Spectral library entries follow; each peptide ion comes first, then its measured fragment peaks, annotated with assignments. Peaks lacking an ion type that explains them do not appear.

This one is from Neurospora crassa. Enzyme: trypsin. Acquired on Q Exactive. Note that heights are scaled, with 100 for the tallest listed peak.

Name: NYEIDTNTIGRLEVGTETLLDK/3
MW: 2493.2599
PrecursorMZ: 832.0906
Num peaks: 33
102.055 12 E immonium
129.103 27 y1-H2O
130.087 15 y1-NH3
136.076 69 Y immonium
147.113 27 y1
171.113 4 internal IG
187.145 6 internal TI-CO
197.128 9 internal TI-H2O
201.124 5 internal ID-CO
215.140 16 internal TI
216.098 5 internal TN
229.119 6 internal ID
243.134 4 internal EI
244.130 7 y2-H2O
250.119 100 a2
261.087 23 b2-NH3
262.140 30 y2
265.119 6 internal YE-CO
278.114 47 b2
293.113 8 internal YE
375.225 21 y3
389.144 4 b3-H2O
390.130 10 b3-NH3
407.157 40 b3
488.311 8 y4
589.356 10 y5
715.895 4 y13^2
876.471 11 y8
930.514 8 y17^2
975.529 7 y9
988.026 11 y18^2
1044.569 8 y19^2
1109.094 8 y20^2
Reliability: firm, 99%

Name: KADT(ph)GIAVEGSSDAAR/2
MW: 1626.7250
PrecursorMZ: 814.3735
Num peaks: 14
175.119 90 y1
315.167 21 b3
317.194 53 y3
398.201 41 b4-H3PO4
455.226 15 b5-H3PO4
568.311 25 b6-H3PO4
663.310 38 y7
765.380 88 p-H3PO4^2
792.348 49 y8
891.421 51 y9
962.458 100 y10
1075.543 15 y11
1132.564 36 y12
1215.597 21 y13-H3PO4
Reliability: firm, 99%